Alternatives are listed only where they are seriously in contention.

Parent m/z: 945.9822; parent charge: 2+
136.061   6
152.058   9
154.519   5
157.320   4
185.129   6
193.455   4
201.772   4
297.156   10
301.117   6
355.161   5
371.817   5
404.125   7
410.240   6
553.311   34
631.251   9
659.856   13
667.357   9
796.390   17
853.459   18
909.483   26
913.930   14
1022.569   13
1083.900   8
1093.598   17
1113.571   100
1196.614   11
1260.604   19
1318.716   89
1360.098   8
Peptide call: IAEDGSPQALIENPPSPR [probable]
Theoretical neutral mass: 1889.9483 Da
Error: +0.8 ppm
Explained intensity: 50%
Bond coverage: 8 of 17
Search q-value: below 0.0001
Neutral mass: 1889.950 Da
Order not shown by the fragments: I1-A2, E3-S6, P7-Q8, P14-R18
Fragment assignments: b2 = 185.129, internal PQA = 297.156, internal PQAL = 410.240, y5 = 553.311, y12++ = 659.856, y6 = 667.357, y7 = 796.390, y8 = 909.483, y9 = 1022.569, y10 = 1093.598, y12 = 1318.716
Further peaks fit a co-eluting peptide: NEC[Carbamidomethyl]QVM[Oxidation]PYPNPADIAR/2 at m/z 945.93, with b3 = 404.125, b5 = 631.251, y8 = 853.459, y10 = 1113.571, y11 = 1260.604

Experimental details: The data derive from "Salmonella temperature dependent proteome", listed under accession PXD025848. Source organism: Salmonella enterica subsp. enterica serovar Typhimurium str. 14028S. Conditions of this sample: strain: 14028s (NCTC 12023); genotype: wild type; material: whole cell lysate; treatment: growth temperature 20 °C; medium: LB medium. Digestion protease: trypsin. Mass spectrometer used: Q Exactive.